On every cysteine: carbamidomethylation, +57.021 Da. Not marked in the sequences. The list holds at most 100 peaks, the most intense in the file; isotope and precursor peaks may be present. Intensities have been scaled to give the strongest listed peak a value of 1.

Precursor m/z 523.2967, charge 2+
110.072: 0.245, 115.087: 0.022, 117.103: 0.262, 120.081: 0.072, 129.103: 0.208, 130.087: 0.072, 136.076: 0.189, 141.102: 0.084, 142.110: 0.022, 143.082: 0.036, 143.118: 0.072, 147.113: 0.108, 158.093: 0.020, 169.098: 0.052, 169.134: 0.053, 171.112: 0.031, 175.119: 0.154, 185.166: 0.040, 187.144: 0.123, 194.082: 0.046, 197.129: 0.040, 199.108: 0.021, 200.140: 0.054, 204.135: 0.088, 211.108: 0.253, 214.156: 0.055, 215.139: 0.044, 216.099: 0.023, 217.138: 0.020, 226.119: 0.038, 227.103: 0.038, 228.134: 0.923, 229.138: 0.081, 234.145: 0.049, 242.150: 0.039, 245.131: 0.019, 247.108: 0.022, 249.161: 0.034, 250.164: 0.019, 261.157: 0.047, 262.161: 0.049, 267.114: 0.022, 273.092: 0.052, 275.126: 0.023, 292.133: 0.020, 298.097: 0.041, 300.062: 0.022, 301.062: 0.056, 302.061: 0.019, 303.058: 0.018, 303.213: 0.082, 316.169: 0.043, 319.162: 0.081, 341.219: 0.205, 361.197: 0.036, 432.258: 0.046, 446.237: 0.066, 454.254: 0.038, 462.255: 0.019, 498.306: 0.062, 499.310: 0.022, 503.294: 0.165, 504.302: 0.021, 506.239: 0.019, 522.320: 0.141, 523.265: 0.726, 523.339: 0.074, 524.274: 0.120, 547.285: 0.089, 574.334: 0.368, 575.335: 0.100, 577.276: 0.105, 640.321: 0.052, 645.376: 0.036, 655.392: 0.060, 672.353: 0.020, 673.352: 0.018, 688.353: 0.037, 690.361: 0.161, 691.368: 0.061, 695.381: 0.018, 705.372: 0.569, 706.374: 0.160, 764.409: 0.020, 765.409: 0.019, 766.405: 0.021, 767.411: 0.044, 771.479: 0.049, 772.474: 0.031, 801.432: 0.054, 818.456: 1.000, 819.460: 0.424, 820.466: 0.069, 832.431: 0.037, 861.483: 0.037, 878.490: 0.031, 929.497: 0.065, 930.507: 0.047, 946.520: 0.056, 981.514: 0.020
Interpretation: VQLMAAERK - 99%
Chemical formula: C44H80N14O13S | Monoisotopic mass: 1044.5750 Da | Error: +3.7 ppm | Observed mass: 1044.579 Da | Stretches of unproven order: none
Identified fragments: 147.11: y1, 303.21: y2, 432.26: y3, 503.29: y4, 574.33: y5, 705.37: y6, 818.46: y7, 946.52: y8, 228.13: b2, 341.22: b3, 129.10: y1-H2O, 130.09: y1-NH3, 801.43: y7-NH3, 929.50: y8-NH3, 211.11: b2-NH3, 200.14: a2, 115.09: internal AA-CO, 143.08: internal AA, 214.16: internal QL-CO, 217.14: internal LM-CO, 242.15: internal QL, 245.13: internal LM, 316.17: internal LMA, 229.14: b2 isotope, 504.30: y4 isotope, 575.34: y5 isotope, 706.37: y6 isotope, 819.46: y7 isotope, 820.47: y7 2nd isotope, 930.51: y8-NH3 isotope

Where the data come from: In terms of species, the sample is from Homo sapiens. Experimental condition: strain: HEK293T; material: cells; method: Q Exactive, data-dependent MS/MS. Digestion of the proteins employed trypsin. Tandem mass spectra were obtained by HCD.